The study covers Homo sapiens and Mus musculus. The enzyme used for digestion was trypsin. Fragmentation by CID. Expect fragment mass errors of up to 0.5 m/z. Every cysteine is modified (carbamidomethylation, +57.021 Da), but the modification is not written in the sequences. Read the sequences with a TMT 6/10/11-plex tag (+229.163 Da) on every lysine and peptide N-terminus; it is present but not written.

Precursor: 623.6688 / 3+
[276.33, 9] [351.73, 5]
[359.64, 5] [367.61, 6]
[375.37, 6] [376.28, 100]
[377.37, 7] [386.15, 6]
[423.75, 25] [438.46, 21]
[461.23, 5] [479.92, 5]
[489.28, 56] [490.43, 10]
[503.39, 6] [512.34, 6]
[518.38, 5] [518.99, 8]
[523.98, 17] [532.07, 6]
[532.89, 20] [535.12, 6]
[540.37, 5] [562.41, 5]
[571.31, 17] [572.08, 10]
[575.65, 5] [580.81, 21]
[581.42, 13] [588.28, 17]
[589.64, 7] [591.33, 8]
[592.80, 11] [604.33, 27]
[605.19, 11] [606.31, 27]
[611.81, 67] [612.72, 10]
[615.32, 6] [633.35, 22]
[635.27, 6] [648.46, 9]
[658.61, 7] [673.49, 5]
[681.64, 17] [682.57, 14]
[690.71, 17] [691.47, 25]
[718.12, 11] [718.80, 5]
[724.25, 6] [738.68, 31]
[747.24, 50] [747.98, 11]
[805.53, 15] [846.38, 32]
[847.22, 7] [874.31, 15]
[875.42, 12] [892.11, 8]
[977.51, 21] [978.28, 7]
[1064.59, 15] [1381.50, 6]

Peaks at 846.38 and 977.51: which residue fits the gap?
The residue matching the gap of 131.13 is methionine (M), residue mass 131.04.

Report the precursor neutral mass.
1867.985 Da, which is the difference m/z − 1.00728 multiplied by 3.

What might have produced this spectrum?
1. NNLFQMSNSDIK, probability 99%

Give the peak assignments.
376.28: y1, 604.33: y3, 691.47: y4, 805.53: y5, 512.34: y7^2, 571.31: b3, 846.38: b5, 423.75: b5^2, 977.51: b6, 1064.59: b7, 532.89: b7^2, 633.35: b9^2, 690.71: b10^2, 747.24: b11^2, 673.49: y4-H2O, 503.39: y7-H2O^2, 523.98: b7-H2O^2, 580.81: b8-H2O^2, 738.68: b11-H2O^2, 489.28: y2 or b6^2, 377.37: y1 M+1, 605.19: y3 M+1, 847.22: b5 M+1

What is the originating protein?
Transmembrane anterior posterior transformation protein 1 homolog (TAPT1, Q6NXT6, Homo sapiens), residues 297 to 308 (other genes whose proteins hold it: 1).

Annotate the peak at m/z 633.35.
m/z 633.35 is identified as b9^2, representing the first 9 residues (NNLFQMSNS), charge 2+.

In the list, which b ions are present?
b3, b5, b6, b7, b9, b10 and b11.